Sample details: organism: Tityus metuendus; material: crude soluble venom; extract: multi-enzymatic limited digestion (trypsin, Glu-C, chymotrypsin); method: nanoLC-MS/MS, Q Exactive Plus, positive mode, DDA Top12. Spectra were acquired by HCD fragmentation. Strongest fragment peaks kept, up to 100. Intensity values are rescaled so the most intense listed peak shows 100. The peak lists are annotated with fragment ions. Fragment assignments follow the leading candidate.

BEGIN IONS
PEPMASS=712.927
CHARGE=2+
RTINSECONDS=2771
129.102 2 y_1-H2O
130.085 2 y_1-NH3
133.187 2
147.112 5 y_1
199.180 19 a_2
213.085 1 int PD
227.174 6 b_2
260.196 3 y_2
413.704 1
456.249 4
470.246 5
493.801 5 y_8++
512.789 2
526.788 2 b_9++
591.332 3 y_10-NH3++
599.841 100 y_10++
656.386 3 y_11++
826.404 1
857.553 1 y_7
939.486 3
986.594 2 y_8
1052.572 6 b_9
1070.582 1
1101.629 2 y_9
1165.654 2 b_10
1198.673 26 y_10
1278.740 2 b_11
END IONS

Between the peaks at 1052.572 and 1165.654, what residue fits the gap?
The gap amounts to 113.082; the matching residue is leucine or isoleucine (L/I) at residue mass 113.084.

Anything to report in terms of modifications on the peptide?
Nope.

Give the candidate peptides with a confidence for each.
LIPDETLRNILK
Confidence: near certain, 99%

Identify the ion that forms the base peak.
What appears at m/z 599.841 is y_10++, namely the last 10 residues (PDETLRNILK), charge 2+.

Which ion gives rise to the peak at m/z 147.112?
m/z 147.112 corresponds to y_1, i.e. the last residue (K), charge 1+.

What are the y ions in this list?
y1, y2, y7, y8, y9, y10 and y11.